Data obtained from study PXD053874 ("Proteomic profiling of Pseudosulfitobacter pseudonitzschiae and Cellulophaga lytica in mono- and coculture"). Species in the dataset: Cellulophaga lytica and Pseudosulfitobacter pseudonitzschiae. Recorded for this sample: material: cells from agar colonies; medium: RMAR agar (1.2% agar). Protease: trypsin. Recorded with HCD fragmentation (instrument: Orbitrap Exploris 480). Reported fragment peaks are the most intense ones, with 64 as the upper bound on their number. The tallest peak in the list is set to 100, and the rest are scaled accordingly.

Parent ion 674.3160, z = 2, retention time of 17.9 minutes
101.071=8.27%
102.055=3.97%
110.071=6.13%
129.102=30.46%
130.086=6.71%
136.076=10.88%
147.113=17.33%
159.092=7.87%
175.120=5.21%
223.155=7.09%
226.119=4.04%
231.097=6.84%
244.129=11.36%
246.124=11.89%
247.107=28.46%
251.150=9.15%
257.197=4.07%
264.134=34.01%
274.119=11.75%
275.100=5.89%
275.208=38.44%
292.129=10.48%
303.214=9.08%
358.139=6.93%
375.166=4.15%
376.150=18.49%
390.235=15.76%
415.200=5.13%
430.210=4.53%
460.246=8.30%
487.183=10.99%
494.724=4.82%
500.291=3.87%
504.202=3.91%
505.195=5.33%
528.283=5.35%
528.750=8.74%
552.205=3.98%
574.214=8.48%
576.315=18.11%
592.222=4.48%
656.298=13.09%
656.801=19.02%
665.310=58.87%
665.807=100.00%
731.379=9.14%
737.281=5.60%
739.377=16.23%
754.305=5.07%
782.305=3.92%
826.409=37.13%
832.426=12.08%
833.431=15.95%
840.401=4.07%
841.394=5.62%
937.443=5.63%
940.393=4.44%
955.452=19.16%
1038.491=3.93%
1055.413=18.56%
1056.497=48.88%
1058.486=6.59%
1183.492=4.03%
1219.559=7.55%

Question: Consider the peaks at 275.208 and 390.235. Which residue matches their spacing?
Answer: The residue matching the gap of 115.027 is aspartate (D), residue mass 115.027.

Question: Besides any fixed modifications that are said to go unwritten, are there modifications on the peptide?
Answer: None to report.

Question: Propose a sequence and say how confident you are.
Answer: QYTESYWDKK (99%)

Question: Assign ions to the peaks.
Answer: 101.071 a1, 102.055 imm E, 129.102 y1-18, 130.086 y1-17, 136.076 imm Y, 147.113 y1, 159.092 imm W, 231.097 internal TE, 244.129 internal DK, 257.197 y2-18, 264.134 a2, 274.119 b2-18, 275.100 b2-17, 275.208 y2, 292.129 b2, 375.166 b3-18, 376.150 b3-17, 390.235 y3, 430.210 internal WDK, 505.195 b4-17, 528.750 y8^2, 552.205 internal SYWD, 576.315 y4, 592.222 b5-17, 665.310 precursor-18^2, 665.807 precursor-17^2, 739.377 y5, 754.305 b6-18, 826.409 y6, 937.443 y7-18, 955.452 y7, 1038.491 y8-18, 1055.413 b8-18, 1056.497 y8, 1219.559 y9

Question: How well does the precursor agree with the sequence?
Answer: The m/z calculates to 674.3144, so the error is +2.3 ppm.

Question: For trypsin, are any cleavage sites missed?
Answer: It contains 1, located after K9.

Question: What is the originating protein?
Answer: Phytoene desaturase (Celly_0458, F0R9H1, Cellulophaga lytica), residues 288 to 297.